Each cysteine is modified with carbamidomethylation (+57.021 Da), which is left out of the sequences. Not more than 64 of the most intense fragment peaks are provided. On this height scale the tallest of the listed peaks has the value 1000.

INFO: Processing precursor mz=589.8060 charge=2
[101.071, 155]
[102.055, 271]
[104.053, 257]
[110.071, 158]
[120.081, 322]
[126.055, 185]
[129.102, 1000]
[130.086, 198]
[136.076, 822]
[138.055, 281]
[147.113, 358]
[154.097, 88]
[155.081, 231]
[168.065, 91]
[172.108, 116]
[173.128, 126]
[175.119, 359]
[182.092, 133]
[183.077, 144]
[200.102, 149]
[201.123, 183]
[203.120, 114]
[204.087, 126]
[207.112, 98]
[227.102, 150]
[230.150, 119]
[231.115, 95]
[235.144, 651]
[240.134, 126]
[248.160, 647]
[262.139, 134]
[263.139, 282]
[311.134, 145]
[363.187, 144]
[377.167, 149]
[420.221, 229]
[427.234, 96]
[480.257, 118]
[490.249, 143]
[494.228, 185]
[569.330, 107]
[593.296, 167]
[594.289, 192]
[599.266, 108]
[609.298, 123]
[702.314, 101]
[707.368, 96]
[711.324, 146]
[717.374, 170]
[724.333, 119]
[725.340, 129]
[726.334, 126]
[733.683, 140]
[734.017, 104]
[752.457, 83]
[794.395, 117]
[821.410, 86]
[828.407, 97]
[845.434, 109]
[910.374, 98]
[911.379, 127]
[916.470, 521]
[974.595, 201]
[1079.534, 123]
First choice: VYAQNLIDDK 99%
PTMs: none | Formula: C52H83N13O18 | Monoisotopic mass: 1177.5979 Da | Cleavages seen: 8 of 9 | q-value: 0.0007 | Neutral mass: 1177.597 Da
Ions assigned: immonium Q 101.071, y1-H2O 129.102, y1-NH3 130.086, immonium Y 136.076, y1 147.113, a2 235.144, y2 262.139, b2 263.139, y3 377.167, internal AQNL 427.234, y4 490.249, y6 717.374, y7-NH3 828.407, y7 845.434, y8 916.470, y9 1079.534
Likely co-fragmented peptide: QAEPEKEDIMVMDTK (3+), giving b2 200.102, y2 248.160, y3 363.187, y4 494.228, y5 593.296, y6 724.333

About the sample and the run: Organisms in this study: Mus musculus and Rattus norvegicus. Sample details: material: brain membrane fraction; treatment: none (input membranes); method: Q Exactive HF-X, HCD top25. Digest: trypsin. Fragmentation used: HCD.